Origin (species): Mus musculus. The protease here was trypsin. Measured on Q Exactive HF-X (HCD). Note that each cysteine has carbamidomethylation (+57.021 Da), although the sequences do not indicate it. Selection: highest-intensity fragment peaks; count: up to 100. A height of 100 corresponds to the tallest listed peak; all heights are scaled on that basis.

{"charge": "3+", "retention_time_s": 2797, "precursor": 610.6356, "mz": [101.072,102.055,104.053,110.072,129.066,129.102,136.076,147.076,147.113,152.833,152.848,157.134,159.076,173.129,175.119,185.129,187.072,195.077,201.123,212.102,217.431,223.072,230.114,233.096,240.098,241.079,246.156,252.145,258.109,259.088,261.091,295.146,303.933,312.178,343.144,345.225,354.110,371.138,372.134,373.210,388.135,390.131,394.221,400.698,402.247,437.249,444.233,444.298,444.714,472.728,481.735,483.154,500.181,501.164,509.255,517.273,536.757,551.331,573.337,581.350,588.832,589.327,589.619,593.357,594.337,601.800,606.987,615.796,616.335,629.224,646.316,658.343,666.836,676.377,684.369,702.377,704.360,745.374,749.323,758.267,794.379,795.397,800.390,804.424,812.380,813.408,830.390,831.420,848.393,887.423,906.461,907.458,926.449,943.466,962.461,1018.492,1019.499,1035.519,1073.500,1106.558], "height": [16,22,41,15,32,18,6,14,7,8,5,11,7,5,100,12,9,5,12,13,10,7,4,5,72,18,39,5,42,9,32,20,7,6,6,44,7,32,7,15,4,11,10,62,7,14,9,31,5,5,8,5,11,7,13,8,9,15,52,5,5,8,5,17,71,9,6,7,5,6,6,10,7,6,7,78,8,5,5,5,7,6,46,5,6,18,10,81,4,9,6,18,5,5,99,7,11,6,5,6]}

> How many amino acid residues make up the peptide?
It has 17 residues.

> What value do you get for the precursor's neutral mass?
In daltons, 1828.885, from (m/z − 1.00728) × 3.

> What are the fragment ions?
175.119 (y1 +R), 402.247 (y3 +VQ), 517.273 (y4 +D), 646.316 (y5 +E), 800.390 (y7 +PG), 400.698 (y7++), 887.423 (y8 +S), 187.072 (b2 +DA), 830.390 (b8), 943.466 (b9 +L), 813.408 (y15-H2O++), 812.380 (b8-H2O), 926.449 (b9-NH3), 159.076 (a2), 101.072 (imm. Q), 102.055 (imm. E)

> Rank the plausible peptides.
* DAVEKESALSPGEDVQR, probability 99%
Probably co-isolated: EQMEEEVVAR [z=2] - 246.156 (y2), 258.109 (b2), 345.225 (y3), 573.337 (y5), 702.377 (y6), 831.420 (y7), 962.461 (y8)